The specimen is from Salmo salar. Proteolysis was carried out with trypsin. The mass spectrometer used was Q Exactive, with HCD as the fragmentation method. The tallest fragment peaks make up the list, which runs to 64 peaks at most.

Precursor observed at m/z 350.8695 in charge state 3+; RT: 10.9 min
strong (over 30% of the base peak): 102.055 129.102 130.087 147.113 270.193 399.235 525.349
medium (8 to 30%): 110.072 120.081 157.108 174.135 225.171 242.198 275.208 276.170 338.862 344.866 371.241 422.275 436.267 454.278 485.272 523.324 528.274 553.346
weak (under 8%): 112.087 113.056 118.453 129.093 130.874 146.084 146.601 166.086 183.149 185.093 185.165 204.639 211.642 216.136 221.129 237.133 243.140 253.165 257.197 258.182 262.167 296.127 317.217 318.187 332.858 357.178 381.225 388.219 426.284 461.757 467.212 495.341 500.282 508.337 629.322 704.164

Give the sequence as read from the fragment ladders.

Precursor neutral mass is 1049.587 Da (m/z 350.8695, charge state 3+).

Here is the y series, read from the C-terminus and starting from water plus a proton (19.018):
y1 147.113: +128.095 = K
y2 275.208: +128.095 = K
y3 422.275: +147.067 = F
y4 523.324: +101.049 = T
Delta mass, final y ion to intact peptide (MH+): 527.27 = an unread stretch

Stepping through the b ions from the N-terminus, beginning from a proton (1.007):
b2 270.193: +269.186 = a gap that fits L/I + R (order open)
b3 399.235: +129.042 = E
b4 528.274: +129.039 = E
b5 629.322: +101.048 = T
(MH+ - H2O) less the final b ion: 403.26 = an unread stretch

Putting the steps together: {269.186}EETFKK. This is not a full sequence.

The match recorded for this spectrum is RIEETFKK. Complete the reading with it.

The gap of 269.186 is RI, calculated 269.185.
The whole peptide comes to 1049.587 Da, against 1049.587 measured.

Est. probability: 99%
Explained peaks: Imm-E = 102.055, Imm-R-NH3 = 112.087, Imm-F = 120.081, y1-H2O = 129.102, y1-NH3 = 130.087, y1 = 147.113, y3++ = 211.642, a2 = 242.198, b2-NH3 = 253.165, y2-H2O = 257.197, y2-NH3 = 258.182, y4++ = 262.167, b2 = 270.193, y2 = 275.208, int FK = 276.170, parent-H2O+++ = 344.866, a3 = 371.241, b3-H2O = 381.225, b3 = 399.235, y3 = 422.275, a4 = 500.282, y4 = 523.324, b4 = 528.274, b5 = 629.322